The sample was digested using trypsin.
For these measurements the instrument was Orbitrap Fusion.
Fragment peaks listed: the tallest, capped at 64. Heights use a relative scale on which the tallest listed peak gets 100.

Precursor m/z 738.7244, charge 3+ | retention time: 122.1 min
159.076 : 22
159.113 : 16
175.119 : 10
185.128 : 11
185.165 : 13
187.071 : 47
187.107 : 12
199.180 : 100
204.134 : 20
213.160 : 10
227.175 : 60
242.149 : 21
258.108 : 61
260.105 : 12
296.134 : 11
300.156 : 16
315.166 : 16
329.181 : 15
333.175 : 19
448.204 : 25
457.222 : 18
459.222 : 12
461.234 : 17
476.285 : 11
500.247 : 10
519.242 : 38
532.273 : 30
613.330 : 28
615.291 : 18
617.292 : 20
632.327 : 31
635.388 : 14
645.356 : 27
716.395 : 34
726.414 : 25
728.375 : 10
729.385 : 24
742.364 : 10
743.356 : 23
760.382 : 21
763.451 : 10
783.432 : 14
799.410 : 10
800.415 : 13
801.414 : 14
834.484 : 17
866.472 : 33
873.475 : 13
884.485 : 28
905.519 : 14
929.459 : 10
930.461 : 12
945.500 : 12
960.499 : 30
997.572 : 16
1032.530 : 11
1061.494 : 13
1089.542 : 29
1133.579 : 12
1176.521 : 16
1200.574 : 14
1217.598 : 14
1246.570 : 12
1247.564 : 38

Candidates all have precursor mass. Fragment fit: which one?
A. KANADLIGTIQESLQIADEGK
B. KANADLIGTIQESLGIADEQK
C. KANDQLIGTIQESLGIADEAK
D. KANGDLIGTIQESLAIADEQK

A, which is KANADLIGTIQESLQIADEGK. Count of matched b and y ions: 17 for A, 13 for B, 2 for C and 2 for D.

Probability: 0.99
Interpreted peaks: y2-NH3 = 187.107, y2 = 204.134, internal-ADL = 300.156, y3-H2O = 315.166, internal-SLQ = 329.181, y3 = 333.175, y4 = 448.204, b5 = 500.247, y5 = 519.242, b6 = 613.330, y6-NH3 = 615.291, y6 = 632.327, b7 = 726.414, y7-H2O = 742.364, y7-NH3 = 743.356, y7 = 760.382, b8 = 783.432, y15 2+ = 801.414, b9-H2O = 866.472, y8 = 873.475, b9 = 884.485, y9 = 960.499, b10 = 997.572, y10 = 1089.542, y11-NH3 = 1200.574, y11 = 1217.598
Probably co-isolated: DAAMQFIAFSTSTQALADQAK/3 at m/z 739.03, with b2 = 187.071, b3 = 258.108, y4 = 461.234, y5 = 532.273, y6 = 645.356, y7 = 716.395, y9 = 945.500, y10 = 1032.530, y11 = 1133.579